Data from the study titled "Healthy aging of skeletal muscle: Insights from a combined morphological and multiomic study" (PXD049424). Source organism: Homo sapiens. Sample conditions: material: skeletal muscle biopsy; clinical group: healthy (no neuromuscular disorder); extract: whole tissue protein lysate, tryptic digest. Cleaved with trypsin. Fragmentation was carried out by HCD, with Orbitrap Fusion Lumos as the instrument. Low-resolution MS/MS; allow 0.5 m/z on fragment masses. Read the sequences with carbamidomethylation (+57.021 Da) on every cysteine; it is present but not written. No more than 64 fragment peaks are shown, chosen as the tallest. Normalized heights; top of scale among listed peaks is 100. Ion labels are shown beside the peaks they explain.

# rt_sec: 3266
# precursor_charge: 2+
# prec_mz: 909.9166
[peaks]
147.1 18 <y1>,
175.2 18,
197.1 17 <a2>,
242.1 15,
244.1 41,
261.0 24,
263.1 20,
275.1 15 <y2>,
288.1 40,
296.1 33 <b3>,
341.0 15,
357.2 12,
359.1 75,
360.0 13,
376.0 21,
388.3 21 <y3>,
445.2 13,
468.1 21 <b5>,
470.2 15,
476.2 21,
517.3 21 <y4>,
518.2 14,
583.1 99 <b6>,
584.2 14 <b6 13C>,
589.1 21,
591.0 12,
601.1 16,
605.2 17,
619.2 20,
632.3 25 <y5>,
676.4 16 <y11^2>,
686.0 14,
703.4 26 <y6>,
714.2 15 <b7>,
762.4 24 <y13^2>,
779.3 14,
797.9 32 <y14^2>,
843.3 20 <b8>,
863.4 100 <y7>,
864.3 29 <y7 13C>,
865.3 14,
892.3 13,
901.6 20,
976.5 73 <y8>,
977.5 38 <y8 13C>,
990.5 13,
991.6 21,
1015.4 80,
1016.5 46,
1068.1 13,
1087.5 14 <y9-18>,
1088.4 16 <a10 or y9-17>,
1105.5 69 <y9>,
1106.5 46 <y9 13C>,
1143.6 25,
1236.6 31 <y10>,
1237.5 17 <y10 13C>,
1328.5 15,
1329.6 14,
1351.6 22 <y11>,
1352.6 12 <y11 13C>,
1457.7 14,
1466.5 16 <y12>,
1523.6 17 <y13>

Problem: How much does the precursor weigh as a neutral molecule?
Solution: (m/z − 1.00728) × 2 = 1817.819 Da.

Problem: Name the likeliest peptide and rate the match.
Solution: [Gln->pyro-Glu]-QIAGDDMEICADELKK
Reliability: confident

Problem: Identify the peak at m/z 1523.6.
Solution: m/z 1523.6 is due to y13, that is, the last 13 residues (GDDMEICADELKK), charge 1+.